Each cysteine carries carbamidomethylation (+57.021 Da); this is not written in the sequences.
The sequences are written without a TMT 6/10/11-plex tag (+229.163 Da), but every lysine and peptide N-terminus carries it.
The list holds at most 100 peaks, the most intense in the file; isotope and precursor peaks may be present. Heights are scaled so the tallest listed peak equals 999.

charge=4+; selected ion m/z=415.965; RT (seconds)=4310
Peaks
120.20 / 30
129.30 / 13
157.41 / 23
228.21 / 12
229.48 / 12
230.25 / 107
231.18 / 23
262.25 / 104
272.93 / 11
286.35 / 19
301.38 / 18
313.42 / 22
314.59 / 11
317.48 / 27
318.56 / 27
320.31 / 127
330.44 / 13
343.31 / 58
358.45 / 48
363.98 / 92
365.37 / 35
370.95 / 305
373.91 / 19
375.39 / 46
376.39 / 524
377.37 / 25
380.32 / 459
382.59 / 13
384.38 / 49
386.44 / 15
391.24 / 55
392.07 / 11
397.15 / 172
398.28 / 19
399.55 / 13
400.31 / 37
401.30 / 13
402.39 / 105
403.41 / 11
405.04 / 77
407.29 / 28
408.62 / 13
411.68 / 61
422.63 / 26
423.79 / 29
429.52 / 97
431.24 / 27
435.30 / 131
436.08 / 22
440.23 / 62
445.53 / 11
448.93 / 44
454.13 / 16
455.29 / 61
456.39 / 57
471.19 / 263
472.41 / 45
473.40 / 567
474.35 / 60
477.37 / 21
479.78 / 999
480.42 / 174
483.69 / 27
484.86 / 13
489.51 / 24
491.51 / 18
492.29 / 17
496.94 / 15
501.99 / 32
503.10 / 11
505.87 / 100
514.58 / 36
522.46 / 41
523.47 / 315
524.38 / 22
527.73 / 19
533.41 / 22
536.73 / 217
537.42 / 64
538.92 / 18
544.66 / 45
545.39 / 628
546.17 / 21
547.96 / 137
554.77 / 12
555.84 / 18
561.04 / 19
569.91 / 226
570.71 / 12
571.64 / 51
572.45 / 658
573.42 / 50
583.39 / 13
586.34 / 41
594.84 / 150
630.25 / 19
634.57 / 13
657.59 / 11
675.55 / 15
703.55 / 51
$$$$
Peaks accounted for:
  376.39 y1
  523.47 y2
  262.25 y2^2
  479.78 y6^2
  545.39 y7^2
  594.84 y8^2
  402.39 b2
  473.40 b3
  572.45 b4
  703.55 b5
  505.87 b8^2
  569.91 b9^2
  384.38 b2-18
  120.20 imm. F
  377.37 y1 iso1
  403.41 b2 iso1
  474.35 b3 iso1
  524.38 y2 iso1
  573.42 b4 iso1
Best hit: ATAVMPDGQFK and a calcium ion in place of two protons (+37.947 Da), position not fixed by the fragments (0.90)
Source protein: Peroxiredoxin-1 (Prdx1, P35700)
Residues: 17-27
Protein's organism: Mus musculus

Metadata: The material is from Mus musculus. The sample: strain: Diversity Outbred; material: heart; mixed in run: 10 mice of ages 6, 12 and 18 months, both sexes. The proteins had been digested by trypsin. Measured on Orbitrap Fusion (CID). Fragment m/z values are accurate only to about 0.5.